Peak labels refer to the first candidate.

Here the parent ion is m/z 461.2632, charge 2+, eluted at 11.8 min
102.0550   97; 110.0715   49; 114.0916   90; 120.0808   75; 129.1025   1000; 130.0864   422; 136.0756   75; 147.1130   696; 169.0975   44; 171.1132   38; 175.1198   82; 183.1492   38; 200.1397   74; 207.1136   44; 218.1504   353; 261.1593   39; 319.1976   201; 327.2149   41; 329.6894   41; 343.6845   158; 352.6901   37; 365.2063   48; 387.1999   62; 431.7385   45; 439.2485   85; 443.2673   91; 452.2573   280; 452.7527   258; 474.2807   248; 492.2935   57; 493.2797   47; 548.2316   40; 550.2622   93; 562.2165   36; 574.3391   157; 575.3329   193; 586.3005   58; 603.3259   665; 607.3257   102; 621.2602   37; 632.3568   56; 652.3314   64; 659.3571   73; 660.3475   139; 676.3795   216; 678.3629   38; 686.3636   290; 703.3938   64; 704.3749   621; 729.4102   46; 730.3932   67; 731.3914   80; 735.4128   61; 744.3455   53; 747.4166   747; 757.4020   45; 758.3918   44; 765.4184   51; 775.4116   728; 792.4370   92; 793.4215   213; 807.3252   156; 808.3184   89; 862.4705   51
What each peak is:
102.0550,immonium E
120.0808,immonium F
129.1025,y1-18
130.0864,y1-17
147.1130,y1
171.1132,internal IG
200.1397,y2-18
218.1504,y2
319.1976,y3
327.2149,b3
343.6845,b6-18^2+
352.6901,b6^2+
452.2573,parent-18^2+
452.7527,parent-17^2+
474.2807,b4
575.3329,a5
586.3005,b5-17
603.3259,b5
652.3314,y6
676.3795,a6
686.3636,b6-18
704.3749,b6
747.4166,a7
757.4020,b7-18
758.3918,b7-17
765.4184,y7
775.4116,b7
Best match: RIGFETAK
Posterior probability: 99%
Chemical formula: C41H68N12O12
Share of listed intensity explained: 74%
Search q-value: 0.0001
Precursor neutral mass: 920.512 Da
Order taken from the database: none

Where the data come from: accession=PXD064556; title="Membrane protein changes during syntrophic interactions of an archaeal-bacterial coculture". Species in the dataset: Nitratidesulfovibrio vulgaris str. Hildenborough and Methanococcus maripaludis S2. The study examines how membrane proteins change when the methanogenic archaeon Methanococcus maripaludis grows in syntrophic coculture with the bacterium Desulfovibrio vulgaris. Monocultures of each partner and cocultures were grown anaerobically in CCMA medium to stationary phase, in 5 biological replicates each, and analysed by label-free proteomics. Conditions of this sample: treatment: monoculture; material: whole cells; medium: CCMA medium, anaerobic, 37 °C; time: stationary phase. Proteins were proteolysed with trypsin. Spectra were acquired by HCD fragmentation; the instrument was Orbitrap Exploris 480.